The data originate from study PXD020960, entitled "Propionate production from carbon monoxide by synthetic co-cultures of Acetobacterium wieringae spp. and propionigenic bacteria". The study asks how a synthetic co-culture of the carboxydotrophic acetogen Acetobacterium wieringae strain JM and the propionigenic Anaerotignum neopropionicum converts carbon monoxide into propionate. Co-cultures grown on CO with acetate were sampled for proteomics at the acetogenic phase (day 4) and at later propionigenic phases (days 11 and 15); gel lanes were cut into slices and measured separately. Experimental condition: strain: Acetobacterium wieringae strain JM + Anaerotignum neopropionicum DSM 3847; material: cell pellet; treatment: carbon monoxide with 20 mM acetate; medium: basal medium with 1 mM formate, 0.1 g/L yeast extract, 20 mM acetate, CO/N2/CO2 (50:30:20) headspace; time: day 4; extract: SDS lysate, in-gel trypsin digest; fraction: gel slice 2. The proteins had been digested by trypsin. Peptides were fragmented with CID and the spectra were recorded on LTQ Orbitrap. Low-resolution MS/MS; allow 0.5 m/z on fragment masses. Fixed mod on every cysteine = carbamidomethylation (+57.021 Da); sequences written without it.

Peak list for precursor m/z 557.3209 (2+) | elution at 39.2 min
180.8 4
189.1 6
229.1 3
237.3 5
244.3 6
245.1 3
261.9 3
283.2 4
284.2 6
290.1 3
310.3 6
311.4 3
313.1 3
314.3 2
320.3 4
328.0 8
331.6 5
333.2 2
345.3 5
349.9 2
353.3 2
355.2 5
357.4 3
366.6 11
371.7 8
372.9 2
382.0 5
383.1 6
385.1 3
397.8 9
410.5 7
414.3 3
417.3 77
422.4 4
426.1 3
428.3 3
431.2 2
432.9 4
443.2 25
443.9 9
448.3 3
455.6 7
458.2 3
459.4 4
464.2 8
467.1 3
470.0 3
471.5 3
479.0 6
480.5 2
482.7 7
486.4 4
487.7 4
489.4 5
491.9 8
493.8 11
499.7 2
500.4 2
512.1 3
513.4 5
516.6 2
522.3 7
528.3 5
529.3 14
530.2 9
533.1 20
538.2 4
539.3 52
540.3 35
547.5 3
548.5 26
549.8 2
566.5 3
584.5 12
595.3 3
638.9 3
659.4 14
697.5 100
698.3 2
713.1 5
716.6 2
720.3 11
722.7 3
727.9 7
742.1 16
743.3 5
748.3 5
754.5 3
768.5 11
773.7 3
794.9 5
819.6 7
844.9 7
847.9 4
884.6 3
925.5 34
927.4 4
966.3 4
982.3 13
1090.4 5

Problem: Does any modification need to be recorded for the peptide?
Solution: No modification to report.

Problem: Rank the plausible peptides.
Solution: KGGLVEIPMGL (confidence 0.99)

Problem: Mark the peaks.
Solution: 697.5 [b7] | 417.3 [y4] | 925.5 [b9] | 548.5 [precursor-H2O 2+] | 659.4 [y6] | 584.5 [b6] | 397.8 [b8 2+] | 491.9 [b10 2+] | 189.1 [y2] | 320.3 [y3] | 698.3 [b7 isotope]

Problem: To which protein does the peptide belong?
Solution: NADH-quinone oxidoreductase subunit NuoF (LNN31_07975, A0ABY6HIM0, Acetobacterium wieringae), residues 348 to 358 (not unique: other genes encoding it, 2).

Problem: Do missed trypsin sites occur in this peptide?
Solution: 1: after K1.